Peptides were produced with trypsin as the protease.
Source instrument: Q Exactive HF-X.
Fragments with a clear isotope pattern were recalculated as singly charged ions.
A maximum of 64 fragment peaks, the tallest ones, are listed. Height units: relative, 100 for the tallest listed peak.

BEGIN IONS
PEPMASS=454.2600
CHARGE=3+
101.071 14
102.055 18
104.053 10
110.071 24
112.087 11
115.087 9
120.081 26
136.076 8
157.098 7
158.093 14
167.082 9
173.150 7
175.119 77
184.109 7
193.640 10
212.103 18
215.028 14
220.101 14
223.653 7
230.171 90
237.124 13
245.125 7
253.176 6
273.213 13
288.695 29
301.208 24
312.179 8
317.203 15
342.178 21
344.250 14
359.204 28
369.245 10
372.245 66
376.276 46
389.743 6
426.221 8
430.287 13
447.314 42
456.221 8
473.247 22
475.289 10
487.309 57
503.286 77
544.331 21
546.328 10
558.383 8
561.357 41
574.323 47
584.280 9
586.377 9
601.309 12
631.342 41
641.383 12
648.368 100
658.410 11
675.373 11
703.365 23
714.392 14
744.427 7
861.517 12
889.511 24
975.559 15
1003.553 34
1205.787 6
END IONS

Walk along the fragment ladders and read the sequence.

Precursor m/z 454.2600, charge 3+, neutral mass 1359.758 Da.

In the y series, reading runs from the C-terminus and begins at water plus a proton (19.018):
y1 376.276: +357.258 = K(+229.16)
y2 447.314: +71.038 = A
y3 561.357: +114.043 = N
y4 658.410: +97.053 = P
From the final y ion to the full peptide (MH+): 702.36 = residues not identified by this step

b ladder from the N-terminus, baseline proton = 1.007:
b1 301.208: +300.201 = A with the terminal +229.16
b2 372.245: +71.037 = A
b3 503.286: +131.041 = M
b4 574.323: +71.037 = A
b5 703.365: +129.042 = E

Matched peptide: (tmt)-AAMAEPNAK(tmt). Calculated mass: 1359.759 Da.

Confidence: confident, 99%
Fragment annotation:
- intact tag, 230.171
- b3, 503.286
- b2, 372.245
- b4, 574.323
- y1, 376.276
- y2, 447.314
- y3, 561.357
- b1, 301.208
- b5, 703.365
- y3-NH3, 544.331
- imm. E, 102.055
- a2, 344.250
- y2-NH3, 430.287
- a1, 273.213
- y4-NH3, 641.383
- y4, 658.410
- a5, 675.373
- a3, 475.289
- a4, 546.328
- imm. M, 104.053